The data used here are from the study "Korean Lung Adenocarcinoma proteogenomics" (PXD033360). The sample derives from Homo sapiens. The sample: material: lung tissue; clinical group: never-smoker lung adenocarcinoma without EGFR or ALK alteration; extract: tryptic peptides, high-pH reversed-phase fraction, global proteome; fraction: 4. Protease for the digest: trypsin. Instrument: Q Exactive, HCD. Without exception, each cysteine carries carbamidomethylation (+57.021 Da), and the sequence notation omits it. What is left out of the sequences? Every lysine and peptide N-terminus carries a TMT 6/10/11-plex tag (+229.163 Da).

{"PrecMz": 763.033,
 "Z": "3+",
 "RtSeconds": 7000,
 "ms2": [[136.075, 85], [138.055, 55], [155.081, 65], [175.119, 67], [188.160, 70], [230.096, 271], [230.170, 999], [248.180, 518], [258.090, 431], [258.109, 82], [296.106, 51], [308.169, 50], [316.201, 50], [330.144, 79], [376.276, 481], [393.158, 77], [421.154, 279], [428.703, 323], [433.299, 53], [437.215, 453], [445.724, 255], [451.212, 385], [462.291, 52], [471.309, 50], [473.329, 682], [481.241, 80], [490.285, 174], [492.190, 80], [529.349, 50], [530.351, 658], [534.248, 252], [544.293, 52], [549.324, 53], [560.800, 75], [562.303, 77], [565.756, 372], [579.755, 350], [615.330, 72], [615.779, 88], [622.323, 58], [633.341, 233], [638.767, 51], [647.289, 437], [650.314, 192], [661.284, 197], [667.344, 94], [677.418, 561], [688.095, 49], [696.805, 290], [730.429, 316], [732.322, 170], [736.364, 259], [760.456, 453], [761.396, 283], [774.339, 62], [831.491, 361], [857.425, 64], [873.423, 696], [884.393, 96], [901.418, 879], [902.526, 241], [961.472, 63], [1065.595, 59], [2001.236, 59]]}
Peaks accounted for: 136.075: Imm-Y, 230.170: intact tag, 376.276: y1, 421.154: int. PCY, 451.212: b5 2+, 462.291: a2, 473.329: y2, 490.285: b2, 492.190: int. PCYA, 530.351: y3, 579.755: b7 2+, 622.323: a3, 650.314: b3, 661.284: b8 2+, 677.418: y4, 696.805: b9 2+, 732.322: b10 2+, 760.456: y5-CH4SO, 831.491: y6-CH4SO, 873.423: a5, 884.393: b5-NH3, 901.418: b5, 902.526: y7-CH4SO, 1065.595: y8-CH4SO
Rank 1: PYCNHPCYAAM[Oxidation]FGPK
How sure: secure, 99%
Lower-ranked matches: none
Molecular formula: C97[13C]8H153N23[15N]2O26S3
Calculated mass: 2286.0790 Da
Backbone bonds with an ion: 11 of 14
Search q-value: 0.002
Organism: Homo sapiens
Observed mass: 2286.077 Da